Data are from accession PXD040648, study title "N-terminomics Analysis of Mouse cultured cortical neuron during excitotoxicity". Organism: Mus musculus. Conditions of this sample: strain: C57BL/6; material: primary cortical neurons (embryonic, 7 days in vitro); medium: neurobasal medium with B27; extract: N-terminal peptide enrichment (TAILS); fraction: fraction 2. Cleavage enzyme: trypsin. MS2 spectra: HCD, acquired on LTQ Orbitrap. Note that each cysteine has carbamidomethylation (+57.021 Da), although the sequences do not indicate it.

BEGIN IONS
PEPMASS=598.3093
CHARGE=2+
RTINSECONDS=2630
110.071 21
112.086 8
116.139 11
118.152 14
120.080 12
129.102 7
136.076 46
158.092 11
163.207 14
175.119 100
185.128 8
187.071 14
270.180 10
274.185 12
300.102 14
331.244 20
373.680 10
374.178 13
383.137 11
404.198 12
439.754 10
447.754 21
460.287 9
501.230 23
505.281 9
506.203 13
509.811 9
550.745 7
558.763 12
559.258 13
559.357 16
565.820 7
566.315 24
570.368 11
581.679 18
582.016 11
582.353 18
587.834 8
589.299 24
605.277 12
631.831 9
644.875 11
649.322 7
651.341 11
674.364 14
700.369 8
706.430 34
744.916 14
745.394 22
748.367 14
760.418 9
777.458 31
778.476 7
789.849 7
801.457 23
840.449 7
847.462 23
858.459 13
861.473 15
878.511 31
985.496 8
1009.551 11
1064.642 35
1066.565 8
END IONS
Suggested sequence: EGMTAFVEK(me2)R
Estimated confidence: fairly confident
PTMs: dimethylation on K9; Precursor mass error: -2.2 ppm; Share of listed intensity explained: 37%; Bonds covered: 9 of 9; Protein match: Enoyl-CoA hydratase, mitochondrial (Echs1, Q8BH95); Observed mass: 1194.604 Da
Identified fragments: y1+ 175.12 | y2+ 331.24 | y3+ 460.29 | y4+ 559.36 | y5+ 706.43 | y6+ 777.46 | y7+ 878.51 | y7++ 439.75 | y8+ 1009.55 | y8++ 505.28 | y9+ 1066.57 | b2+ 187.07 | y1-NH3+ 158.09 | y7-NH3+ 861.47 | b3-H2O+ 300.10 | prec-H2O++ 589.30 | Imm-R-NH3 112.09 | Imm-F 120.08